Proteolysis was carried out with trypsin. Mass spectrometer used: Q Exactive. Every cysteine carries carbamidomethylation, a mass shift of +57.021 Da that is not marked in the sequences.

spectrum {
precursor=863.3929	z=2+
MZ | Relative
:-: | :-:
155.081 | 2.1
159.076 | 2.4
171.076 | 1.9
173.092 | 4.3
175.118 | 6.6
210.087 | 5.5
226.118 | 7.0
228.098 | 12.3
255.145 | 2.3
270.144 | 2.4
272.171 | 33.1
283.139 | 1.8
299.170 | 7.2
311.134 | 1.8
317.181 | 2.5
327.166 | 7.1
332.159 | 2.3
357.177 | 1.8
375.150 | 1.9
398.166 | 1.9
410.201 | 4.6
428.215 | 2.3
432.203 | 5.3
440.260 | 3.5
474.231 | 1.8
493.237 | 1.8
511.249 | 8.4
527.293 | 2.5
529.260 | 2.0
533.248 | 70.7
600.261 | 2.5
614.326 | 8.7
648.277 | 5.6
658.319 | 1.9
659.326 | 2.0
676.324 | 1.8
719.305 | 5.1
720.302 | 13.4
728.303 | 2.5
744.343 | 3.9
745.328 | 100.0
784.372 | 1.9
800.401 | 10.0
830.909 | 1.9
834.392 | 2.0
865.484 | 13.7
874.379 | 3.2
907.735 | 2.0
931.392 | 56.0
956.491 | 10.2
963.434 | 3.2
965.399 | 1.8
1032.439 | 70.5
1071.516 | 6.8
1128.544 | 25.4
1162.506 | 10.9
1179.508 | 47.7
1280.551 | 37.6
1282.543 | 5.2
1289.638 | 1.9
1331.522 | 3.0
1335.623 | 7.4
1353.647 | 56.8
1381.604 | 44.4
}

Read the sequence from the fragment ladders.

With a charge of 2+, the precursor at m/z 863.3929 amounts to 1724.771 Da as a neutral molecule.

y ions: C-terminus first, starting mass water plus a proton (19.018):
y1 175.118: +156.100 = R
y2 272.171: +97.053 = P
y3 432.203: +160.032 = C(+57.02)
y4 533.248: +101.045 = T
y5 648.277: +115.029 = perhaps D
y6 745.328: +97.051 = P
y7 874.379: +129.051 = E
y8 931.392: +57.013 = G
y9 1032.439: +101.047 = T
y10 1179.508: +147.069 = F
y11 1280.551: +101.043 = T
y12 1381.604: +101.053 = T
Beyond the last y ion, up to the whole peptide (MH+): 344.17 = an open gap

From these steps alone: <344.17>TTFTGEP<115.029>TCPR.

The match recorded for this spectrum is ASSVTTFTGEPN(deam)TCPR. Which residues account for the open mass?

344.17 = ASSV (calculated 344.170)
115.029 = N(deam) (calculated 115.027)
Calculated mass 1724.768 Da; observed 1724.771 Da.

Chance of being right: 99%
Peak annotations: 159.076 is b2, 175.118 is y1, 228.098 is b3-H2O, 255.145 is y2-NH3, 272.171 is y2, 327.166 is b4-H2O, 428.215 is b5-H2O, 432.203 is y3, 529.260 is b6-H2O, 533.248 is y4, 648.277 is y5, 676.324 is b7-H2O, 728.303 is y6-NH3, 745.328 is y6, 834.392 is b9-H2O, 874.379 is y7, 931.392 is y8, 963.434 is b10-H2O, 1032.439 is y9, 1179.508 is y10, 1280.551 is y11, 1381.604 is y12